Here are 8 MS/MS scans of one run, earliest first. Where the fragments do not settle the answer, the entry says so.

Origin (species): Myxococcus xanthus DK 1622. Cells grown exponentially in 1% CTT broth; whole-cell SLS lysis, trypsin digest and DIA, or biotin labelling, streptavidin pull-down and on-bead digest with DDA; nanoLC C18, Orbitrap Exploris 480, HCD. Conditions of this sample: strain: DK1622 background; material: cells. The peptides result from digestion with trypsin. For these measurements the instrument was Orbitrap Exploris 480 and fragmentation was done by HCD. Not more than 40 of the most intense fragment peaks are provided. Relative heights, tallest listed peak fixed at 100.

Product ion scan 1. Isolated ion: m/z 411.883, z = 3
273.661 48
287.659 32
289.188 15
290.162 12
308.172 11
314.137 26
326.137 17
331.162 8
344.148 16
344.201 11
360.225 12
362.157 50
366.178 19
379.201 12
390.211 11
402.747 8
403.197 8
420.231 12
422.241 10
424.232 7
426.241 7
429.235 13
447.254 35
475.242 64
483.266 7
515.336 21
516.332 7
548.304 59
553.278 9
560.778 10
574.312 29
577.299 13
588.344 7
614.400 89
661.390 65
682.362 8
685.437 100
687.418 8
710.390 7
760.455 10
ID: IDGTHNLGPGPR [75%]; or something else [25%]
Labelled peaks: y4+ (426.241) | y5+ (483.266) | y7+ (710.390) | y8++ (424.232) | y11++ (560.778) | y6-NH3++ (290.162)

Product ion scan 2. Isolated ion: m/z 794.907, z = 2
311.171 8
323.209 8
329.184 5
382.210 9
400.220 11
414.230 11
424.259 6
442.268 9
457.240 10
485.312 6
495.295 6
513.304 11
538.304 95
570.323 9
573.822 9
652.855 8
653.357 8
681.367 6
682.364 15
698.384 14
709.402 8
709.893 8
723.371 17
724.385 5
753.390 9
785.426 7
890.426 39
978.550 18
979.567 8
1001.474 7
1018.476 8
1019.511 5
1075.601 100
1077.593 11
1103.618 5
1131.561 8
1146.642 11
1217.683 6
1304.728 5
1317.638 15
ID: AAKGELQPATEDMVK picked at isotope +1 [90%]
Explained intensity: 28%
Cleavages seen: 5 of 14
Protein match: Uncharacterized protein (MXAN_1453, Q1DCB3)
Labelled peaks: y8+ (890.426) | y9+ (1018.476) | y10+ (1131.561) | y12+ (1317.638) | y13++ (723.371) | b5+ (457.240) | b6+ (570.323) | b7+ (698.384) | y9-NH3+ (1001.474) | b4-NH3+ (311.171) | b7-NH3+ (681.367) | b7-NH3+ 13C (682.364)

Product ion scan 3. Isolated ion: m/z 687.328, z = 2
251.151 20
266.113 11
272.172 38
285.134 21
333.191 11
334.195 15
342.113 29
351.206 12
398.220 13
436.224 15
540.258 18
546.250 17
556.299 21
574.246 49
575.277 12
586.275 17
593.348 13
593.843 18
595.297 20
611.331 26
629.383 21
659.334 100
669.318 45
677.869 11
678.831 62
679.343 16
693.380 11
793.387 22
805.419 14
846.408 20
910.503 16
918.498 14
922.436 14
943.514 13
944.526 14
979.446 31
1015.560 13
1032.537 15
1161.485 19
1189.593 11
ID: VLGKDYELNC[+57.0215]Y [60%]; or something else [40%]
Labelled peaks: y2+ (342.113) | y9+ (1161.485) | b7+ (805.419) | b8+ (918.498) | b9+ (1032.537) | b6-NH3+ (659.334)

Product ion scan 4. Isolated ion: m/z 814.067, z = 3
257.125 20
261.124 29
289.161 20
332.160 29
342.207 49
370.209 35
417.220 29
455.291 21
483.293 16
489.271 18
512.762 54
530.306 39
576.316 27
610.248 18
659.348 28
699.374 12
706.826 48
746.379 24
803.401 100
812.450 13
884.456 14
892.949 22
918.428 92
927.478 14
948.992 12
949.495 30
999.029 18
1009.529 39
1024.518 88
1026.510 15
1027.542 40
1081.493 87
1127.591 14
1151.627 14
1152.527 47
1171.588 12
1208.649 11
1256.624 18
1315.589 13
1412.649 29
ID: AAGGILTDLGGTPYAYDGSELQNR picked at isotope +1 [99%]
Explained intensity: 64%
Cleavages seen: 16 of 23
Protein match: 3'(2'),5-bisphosphonucleoside 3'(2')-phosphohydrolase (MXAN_2369, Q1D9T4)
Labelled peaks: y2+ (289.161) | y3+ (417.220) | y4+ (530.306) | y5+ (659.348) | y6+ (746.379) | y7+ (803.401) | y8+ (918.428) | y9+ (1081.493) | y10+ (1152.527) | y11+ (1315.589) | y12+ (1412.649) | y12++ (706.826) | b4+ (257.125) | b5+ (370.209) | b6+ (483.293) | b8+ (699.374) | b9+ (812.450) | b12+ (1027.542) | b12-H2O+ (1009.529) | PY internal (261.124) | PYA internal (332.160) | PYAYD internal (610.248)

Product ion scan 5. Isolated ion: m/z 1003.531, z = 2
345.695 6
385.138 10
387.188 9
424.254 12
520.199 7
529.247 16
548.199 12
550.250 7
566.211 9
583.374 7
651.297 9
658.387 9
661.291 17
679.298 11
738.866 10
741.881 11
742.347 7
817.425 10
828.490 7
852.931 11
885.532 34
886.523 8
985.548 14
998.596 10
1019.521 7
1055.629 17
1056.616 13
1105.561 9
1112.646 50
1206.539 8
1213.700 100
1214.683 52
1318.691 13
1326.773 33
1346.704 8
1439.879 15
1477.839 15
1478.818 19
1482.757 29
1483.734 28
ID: EDGTYLITGGLGGLGLELAR picked at isotope +1 [90%]
Explained intensity: 51%
Cleavages seen: 9 of 19
Protein match: Polyketide synthase type I (MXAN_4530, Q1D3S5)
Labelled peaks: y6+ (658.387) | y8+ (828.490) | y9+ (885.532) | y10+ (998.596) | y11+ (1055.629) | y12+ (1112.646) | y13+ (1213.700) | y14+ (1326.773) | y15+ (1439.879) | b5+ (566.211) | b6+ (679.298) | b4-H2O+ (385.138) | b5-H2O+ (548.199) | b6-H2O+ (661.291) | a6+ (651.297)

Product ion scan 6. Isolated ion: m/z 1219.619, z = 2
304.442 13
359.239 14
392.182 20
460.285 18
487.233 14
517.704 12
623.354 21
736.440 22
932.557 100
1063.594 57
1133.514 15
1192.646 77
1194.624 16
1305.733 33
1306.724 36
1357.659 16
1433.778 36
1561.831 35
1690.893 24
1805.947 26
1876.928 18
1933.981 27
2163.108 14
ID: YIDLGADEQQLEMPVLYTIAR [99%]
Explained intensity: 78%
Cleavages seen: 14 of 20
Protein match: Large ribosomal subunit assembly factor BipA (typA, Q1D6Z7)
Termini: one end was not made by the enzyme
Labelled peaks: y3+ (359.239) | y4+ (460.285) | y5+ (623.354) | y6+ (736.440) | y8+ (932.557) | y9+ (1063.594) | y10+ (1192.646) | y11+ (1305.733) | y12+ (1433.778) | y13+ (1561.831) | y14+ (1690.893) | y16+ (1876.928) | y17+ (1933.981) | b3+ (392.182) | b10+ (1133.514)

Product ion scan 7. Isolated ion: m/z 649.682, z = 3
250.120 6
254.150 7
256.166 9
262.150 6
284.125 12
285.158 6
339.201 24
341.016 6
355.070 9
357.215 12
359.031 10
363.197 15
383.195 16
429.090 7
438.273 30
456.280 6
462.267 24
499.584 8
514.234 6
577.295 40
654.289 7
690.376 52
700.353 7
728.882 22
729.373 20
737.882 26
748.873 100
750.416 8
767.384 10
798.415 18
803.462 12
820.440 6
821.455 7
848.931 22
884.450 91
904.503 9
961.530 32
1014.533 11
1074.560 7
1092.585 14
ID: ALATVP[+15.9949]GEVMGTLLDVTSR picked at isotope +1 [80%]; or ALATVPGEVM[+15.9949]GTLLDVTSR picked at isotope +1 [20%]
The doubt is over which residue is modified.
Protein match: histidine kinase (MXAN_0612, Q1DEP3)
Labelled peaks, taking the likeliest candidate: y2+ (262.150) | y3+ (363.197) | y4+ (462.267) | y5+ (577.295) | y6+ (690.376) | y7+ (803.462) | y8+ (904.503) | y9+ (961.530) | y10+ (1092.585) | b3+ (256.166) | b4+ (357.215) | b5+ (456.280) | y10-H2O+ (1074.560) | b4-H2O+ (339.201) | b5-H2O+ (438.273)

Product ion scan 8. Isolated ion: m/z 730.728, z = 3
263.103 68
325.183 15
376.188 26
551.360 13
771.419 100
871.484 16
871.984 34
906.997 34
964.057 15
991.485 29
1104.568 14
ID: DFLASIPNLLLEKPFDEAR picked at isotope +2 [90%]
Explained intensity: 88%
Cleavages seen: 6 of 18
Protein match: histidine kinase (MXAN_0195, Q1DFU6)
Labelled peaks: y8+ (991.485) | y9+ (1104.568) | y13++ (771.419) | y15++ (871.484) | y16++ (906.997) | b2+ (263.103) | b3+ (376.188) | y15++ 13C (871.984)